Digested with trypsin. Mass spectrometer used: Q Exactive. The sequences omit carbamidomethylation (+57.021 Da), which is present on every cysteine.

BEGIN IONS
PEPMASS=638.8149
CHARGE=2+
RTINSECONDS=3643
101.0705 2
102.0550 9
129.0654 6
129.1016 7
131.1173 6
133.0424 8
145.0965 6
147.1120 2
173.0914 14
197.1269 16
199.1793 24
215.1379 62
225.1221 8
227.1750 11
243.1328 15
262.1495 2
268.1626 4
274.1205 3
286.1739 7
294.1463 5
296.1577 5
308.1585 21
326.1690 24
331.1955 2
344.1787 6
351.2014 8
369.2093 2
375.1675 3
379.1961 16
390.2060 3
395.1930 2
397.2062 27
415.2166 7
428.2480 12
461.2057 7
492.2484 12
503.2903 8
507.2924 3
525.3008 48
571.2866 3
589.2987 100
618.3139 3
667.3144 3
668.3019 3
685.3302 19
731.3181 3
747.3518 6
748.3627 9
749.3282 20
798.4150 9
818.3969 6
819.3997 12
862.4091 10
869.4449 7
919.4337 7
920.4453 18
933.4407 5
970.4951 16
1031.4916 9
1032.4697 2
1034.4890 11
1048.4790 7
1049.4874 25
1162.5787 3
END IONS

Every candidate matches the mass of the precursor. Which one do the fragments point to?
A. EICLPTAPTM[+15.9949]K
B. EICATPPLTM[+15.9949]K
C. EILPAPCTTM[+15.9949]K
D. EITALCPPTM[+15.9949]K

Final answer: D, EITALCPPTM[+15.9949]K. The b and y ion matches total 6 for A, 5 for B, 6 for C and 13 for D.

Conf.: 99%
Ions assigned: {"147.1120": "y1", "294.1463": "y2", "395.1930": "y3", "492.2484": "y4", "589.2987": "y5", "749.3282": "y6", "375.1675": "y6(2+)", "862.4091": "y7", "933.4407": "y8", "1034.4890": "y9", "243.1328": "b2", "344.1787": "b3", "415.2166": "b4", "129.1016": "y1-H2O", "331.1955": "y3-CH4SO", "428.2480": "y4-CH4SO", "525.3008": "y5-CH4SO", "571.2866": "y5-H2O", "685.3302": "y6-CH4SO", "731.3181": "y6-H2O", "798.4150": "y7-CH4SO", "869.4449": "y8-CH4SO", "970.4951": "y9-CH4SO", "225.1221": "b2-H2O", "326.1690": "b3-H2O", "397.2062": "b4-H2O", "102.0550": "a1", "215.1379": "a2", "145.0965": "internal-TA-CO", "173.0914": "internal-TA", "268.1626": "internal-ITA-H2O", "274.1205": "internal-LC", "286.1739": "internal-ITA", "296.1577": "internal-PPT", "133.0424": "Imm-C(cam)"}